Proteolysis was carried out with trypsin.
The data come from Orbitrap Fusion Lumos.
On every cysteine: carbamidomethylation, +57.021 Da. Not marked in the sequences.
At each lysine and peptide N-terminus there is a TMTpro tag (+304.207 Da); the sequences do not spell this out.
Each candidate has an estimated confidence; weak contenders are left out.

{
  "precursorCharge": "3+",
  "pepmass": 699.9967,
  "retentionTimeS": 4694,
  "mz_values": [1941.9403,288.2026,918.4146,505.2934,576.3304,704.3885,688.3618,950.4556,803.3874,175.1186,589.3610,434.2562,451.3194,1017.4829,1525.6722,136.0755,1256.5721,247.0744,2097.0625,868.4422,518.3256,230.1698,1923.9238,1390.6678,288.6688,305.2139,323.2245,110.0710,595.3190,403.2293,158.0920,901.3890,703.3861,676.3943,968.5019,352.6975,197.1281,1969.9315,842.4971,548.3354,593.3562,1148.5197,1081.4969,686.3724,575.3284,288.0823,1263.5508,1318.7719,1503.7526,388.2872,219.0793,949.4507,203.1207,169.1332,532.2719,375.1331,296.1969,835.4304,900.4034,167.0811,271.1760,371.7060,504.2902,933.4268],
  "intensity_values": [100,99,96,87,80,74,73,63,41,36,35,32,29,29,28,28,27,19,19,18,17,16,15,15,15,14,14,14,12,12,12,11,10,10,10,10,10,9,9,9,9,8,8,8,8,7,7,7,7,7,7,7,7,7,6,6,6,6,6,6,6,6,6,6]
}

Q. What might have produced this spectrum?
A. EAAQMDMVN(deam)DGVEDLR
Posterior probability: 99%
Also possible: none close

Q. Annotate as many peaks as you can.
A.
  288.2026 y2
  918.4146 y8
  505.2934 b2
  576.3304 b3
  704.3885 b4
  688.3618 y6
  950.4556 b6
  803.3874 y7
  175.1186 y1
  434.2562 b1
  1017.4829 y9
  247.0744 int. MD
  305.2139 intact tag
  403.2293 y3
  158.0920 y1-NH3
  901.3890 y8-NH3
  676.3943 a4
  548.3354 a3
  1148.5197 y10
  1081.4969 b7
  686.3724 b4-H2O
  288.0823 int. N(deam)DG
  1263.5508 y11
  219.0793 int. MD-CO
  532.2719 y4
  375.1331 int. QMD
  835.4304 b5
  900.4034 y8-H2O
  271.1760 y2-NH3
  933.4268 b6-NH3

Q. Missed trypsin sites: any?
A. No.

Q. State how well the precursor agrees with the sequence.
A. Calculation gives m/z 699.9966, hence an error of +0.2 ppm.

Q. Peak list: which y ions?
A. y1, y2, y3, y4, y6, y7, y8, y9, y10 and y11.